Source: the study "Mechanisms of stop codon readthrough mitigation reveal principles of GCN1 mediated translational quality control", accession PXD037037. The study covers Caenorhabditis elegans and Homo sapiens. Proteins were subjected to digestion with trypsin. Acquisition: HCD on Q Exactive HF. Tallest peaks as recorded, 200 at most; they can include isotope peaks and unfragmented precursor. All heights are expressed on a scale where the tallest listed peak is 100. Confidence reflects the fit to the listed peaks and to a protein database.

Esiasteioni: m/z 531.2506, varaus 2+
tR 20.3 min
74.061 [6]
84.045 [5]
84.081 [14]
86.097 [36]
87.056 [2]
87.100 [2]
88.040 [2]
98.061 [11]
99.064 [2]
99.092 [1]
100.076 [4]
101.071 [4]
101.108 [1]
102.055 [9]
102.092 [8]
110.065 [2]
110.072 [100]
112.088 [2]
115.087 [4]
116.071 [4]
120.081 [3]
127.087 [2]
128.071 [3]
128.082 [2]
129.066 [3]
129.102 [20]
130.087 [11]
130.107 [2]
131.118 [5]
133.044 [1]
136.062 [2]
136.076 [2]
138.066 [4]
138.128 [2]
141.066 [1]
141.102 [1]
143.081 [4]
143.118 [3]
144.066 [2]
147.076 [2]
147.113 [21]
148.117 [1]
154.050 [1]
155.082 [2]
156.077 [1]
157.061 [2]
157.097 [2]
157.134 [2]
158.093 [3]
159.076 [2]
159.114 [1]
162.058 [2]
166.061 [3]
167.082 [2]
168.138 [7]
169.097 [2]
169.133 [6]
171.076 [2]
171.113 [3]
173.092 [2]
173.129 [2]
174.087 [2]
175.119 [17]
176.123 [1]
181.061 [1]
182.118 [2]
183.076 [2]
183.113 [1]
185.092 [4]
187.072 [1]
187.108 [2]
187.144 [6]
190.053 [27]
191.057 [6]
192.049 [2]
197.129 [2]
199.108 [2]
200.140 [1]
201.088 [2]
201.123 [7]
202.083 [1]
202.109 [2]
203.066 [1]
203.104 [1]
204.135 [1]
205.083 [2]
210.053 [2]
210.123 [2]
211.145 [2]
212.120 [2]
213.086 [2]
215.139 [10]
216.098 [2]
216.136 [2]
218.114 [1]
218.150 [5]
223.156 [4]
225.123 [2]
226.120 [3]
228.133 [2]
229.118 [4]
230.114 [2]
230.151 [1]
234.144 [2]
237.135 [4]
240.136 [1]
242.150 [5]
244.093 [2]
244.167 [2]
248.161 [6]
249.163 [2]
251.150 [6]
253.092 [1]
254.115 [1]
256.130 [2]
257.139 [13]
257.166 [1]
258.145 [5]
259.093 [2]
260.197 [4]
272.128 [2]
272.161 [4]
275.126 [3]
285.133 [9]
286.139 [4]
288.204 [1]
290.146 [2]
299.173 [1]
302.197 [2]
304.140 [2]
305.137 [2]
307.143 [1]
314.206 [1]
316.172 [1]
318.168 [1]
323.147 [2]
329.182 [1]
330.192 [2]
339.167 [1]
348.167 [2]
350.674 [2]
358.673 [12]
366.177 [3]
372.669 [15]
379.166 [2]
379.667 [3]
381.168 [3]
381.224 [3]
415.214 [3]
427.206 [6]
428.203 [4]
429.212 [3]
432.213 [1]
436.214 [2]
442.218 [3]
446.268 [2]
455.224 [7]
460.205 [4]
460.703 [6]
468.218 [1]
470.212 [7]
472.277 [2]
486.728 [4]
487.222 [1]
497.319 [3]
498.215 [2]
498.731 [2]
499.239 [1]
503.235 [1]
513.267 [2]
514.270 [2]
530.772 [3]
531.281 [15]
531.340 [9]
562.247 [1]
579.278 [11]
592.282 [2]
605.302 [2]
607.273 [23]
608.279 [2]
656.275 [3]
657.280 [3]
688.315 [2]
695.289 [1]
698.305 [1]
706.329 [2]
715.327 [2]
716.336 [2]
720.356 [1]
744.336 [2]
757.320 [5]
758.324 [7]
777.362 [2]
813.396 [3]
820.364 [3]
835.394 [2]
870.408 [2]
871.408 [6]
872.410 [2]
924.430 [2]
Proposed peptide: HFNAHHLDA (0.75)
Observed mass: 1060.487 Da
Ion assignments: 86.097 -> Imm-L/I, 87.056 -> Imm-N, 87.100 -> Imm-L/I iso1, 88.040 -> Imm-D, 110.072 -> Imm-H, 120.081 -> Imm-F, 187.072 -> y_2-H2O+, 205.083 -> y_2+, 257.139 -> a_2+, 258.145 -> a_2+ iso1, 285.133 -> b_2+, 286.139 -> b_2+ iso1, 304.140 -> b_5++, 318.168 -> y_3+, 323.147 -> int. NAH, 366.177 -> int. HLD, 372.669 -> b_6++, 381.168 -> b_3-H2O+, 442.218 -> a_4+, 455.224 -> y_4+, 460.205 -> int. NAHH, 470.212 -> b_4+, 486.728 -> b_8++, 503.235 -> int. HHLD, 579.278 -> a_5+, 592.282 -> y_5+, 607.273 -> b_5+, 608.279 -> b_5+ iso1, 716.336 -> a_6+, 744.336 -> b_6+, 777.362 -> y_7+, 924.430 -> y_8+